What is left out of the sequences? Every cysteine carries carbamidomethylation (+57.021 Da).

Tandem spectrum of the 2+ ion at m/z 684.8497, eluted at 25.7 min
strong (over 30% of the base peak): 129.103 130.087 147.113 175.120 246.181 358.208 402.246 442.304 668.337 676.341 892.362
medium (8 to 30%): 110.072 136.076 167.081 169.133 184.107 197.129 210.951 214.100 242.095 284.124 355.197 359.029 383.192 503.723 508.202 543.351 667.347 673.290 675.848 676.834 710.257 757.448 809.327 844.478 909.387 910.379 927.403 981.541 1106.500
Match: QMQHSDVTPVVK
Chance of being right: 0.99
PTMs: none | Chemical formula: C58H97N17O19S | Intensity explained: 56% | Backbone bonds with an ion: 7 of 11 | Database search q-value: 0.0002 | Protein's organism: Clostridioides difficile | Observed mass: 1367.685 Da | Residues whose order the peaks leave open: Q1-Q3, D6-V7, P9-V10
Peaks accounted for:
immonium H 110.072
y1-18 129.103
y1-17 130.087
y1 147.113
int. PV-28 169.133
int. PV 197.129
b2-18 242.095
y2 246.181
y4 442.304
b9-18^2 503.723
b4-17 508.202
y5 543.351
precursor-18^2 675.848
precursor-17^2 676.341
b6-17 710.257
y7 757.448
b7-17 809.327
y8 844.478
b8-18 909.387
b8-17 910.379
b8 927.403
y9 981.541
b10-17 1106.500

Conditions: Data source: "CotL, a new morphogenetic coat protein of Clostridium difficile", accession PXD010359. The sample comes from Clostridioides difficile 630. Sample conditions: strain: 630; material: spores; extract: total spore proteins, urea 8 M. Peptides were produced with trypsin as the protease. Data were collected with HCD fragmentation on Q Exactive HF.